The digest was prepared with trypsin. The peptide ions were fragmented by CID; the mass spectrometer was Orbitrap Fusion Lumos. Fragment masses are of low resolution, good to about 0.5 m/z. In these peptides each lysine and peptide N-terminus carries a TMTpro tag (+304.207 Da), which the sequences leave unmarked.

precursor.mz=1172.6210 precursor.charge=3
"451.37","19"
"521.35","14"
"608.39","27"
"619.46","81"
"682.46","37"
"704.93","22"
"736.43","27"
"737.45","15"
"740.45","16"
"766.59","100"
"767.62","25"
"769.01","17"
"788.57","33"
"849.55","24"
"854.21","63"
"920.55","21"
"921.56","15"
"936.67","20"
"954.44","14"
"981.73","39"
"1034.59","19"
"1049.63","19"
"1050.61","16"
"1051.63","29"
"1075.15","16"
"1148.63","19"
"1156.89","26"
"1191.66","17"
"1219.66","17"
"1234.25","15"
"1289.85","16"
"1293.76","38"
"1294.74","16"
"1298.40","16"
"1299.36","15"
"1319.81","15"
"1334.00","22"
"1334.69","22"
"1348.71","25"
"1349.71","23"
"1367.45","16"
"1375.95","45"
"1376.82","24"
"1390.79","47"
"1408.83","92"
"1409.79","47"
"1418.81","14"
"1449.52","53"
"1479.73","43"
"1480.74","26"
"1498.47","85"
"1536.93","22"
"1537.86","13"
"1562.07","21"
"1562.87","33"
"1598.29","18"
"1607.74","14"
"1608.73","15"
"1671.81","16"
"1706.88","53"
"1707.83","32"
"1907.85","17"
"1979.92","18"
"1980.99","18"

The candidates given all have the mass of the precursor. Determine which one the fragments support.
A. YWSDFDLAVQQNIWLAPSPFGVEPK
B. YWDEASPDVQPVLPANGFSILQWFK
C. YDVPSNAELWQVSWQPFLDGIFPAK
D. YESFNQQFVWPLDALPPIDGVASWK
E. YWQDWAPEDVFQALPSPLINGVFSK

Best fit: C

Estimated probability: 0.99
Annotated peaks: y1 451.37, y3 619.46, b3 682.46, y10 2+ 704.93, b10 2+ 740.45, y4 766.59, y4 isotope 767.62, y11 2+ 769.01, b12 2+ 854.21, y6 936.67, b14-H2O 2+ 981.73, b7-NH3 or y7-NH3 1034.59, y7 or b7 1051.63, b9 1293.76, b21 2+ 1375.95, y10 1408.83, y10 isotope 1409.79, b22 2+ 1449.52, b10 1479.73, b10 isotope 1480.74, y11 1536.93, y11 isotope 1537.86, b11 1607.74, b11 isotope 1608.73, b12 1706.88, b12 isotope 1707.83, b14 1979.92, b14 isotope 1980.99